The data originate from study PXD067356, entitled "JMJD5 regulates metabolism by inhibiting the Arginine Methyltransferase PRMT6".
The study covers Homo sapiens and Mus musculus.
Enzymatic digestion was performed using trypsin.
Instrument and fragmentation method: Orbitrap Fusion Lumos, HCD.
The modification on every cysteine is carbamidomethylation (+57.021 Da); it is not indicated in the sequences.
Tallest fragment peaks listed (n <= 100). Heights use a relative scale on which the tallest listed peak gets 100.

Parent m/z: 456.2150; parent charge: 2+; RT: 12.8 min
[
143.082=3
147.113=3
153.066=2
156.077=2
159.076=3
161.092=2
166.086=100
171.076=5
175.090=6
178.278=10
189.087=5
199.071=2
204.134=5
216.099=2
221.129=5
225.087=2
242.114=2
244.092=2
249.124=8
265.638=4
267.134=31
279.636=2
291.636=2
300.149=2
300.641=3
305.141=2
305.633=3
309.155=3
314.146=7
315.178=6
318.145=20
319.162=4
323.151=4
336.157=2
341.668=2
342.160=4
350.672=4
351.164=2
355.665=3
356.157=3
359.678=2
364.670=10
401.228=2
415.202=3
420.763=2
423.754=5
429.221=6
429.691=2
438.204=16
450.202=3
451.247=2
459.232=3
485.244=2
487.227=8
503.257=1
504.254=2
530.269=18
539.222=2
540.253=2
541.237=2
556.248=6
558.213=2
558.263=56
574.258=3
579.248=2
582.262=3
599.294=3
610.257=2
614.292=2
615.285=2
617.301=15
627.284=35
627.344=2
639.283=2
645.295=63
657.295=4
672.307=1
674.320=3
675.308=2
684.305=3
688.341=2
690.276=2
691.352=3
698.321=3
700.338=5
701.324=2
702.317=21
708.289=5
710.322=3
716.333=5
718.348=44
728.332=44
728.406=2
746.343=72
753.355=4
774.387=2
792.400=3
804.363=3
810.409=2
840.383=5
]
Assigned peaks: 166.086 -> y1; 267.134 -> y2; 753.355 -> y6; 840.383 -> y7; 159.076 -> b2; 315.178 -> b3; 429.221 -> b4; 558.263 -> b5; 279.636 -> b5(2+); 645.295 -> b6; 323.151 -> b6(2+); 746.343 -> b7; 249.124 -> y2-18; 336.157 -> y3-18; 540.253 -> b5-18; 541.237 -> b5-17; 627.284 -> b6-18; 314.146 -> b6-18(2+); 728.332 -> b7-18; 364.670 -> b7-18(2+); 401.228 -> a4; 530.269 -> a5; 617.301 -> a6; 718.348 -> a7; 161.092 -> internal ST-28; 171.076 -> internal ST-18; 189.087 -> internal ST; 216.099 -> internal NE-28; 244.092 -> internal NE; 487.227 -> internal SRNE
Ranking:
1. ASRNESTF 99%
Elemental formula: C37H58N12O15; Intensity explained: 70%; Bonds covered: 7 of 7; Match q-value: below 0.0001; Protein's organism: Homo sapiens; Measured neutral mass: 910.415 Da; Order taken from the database: none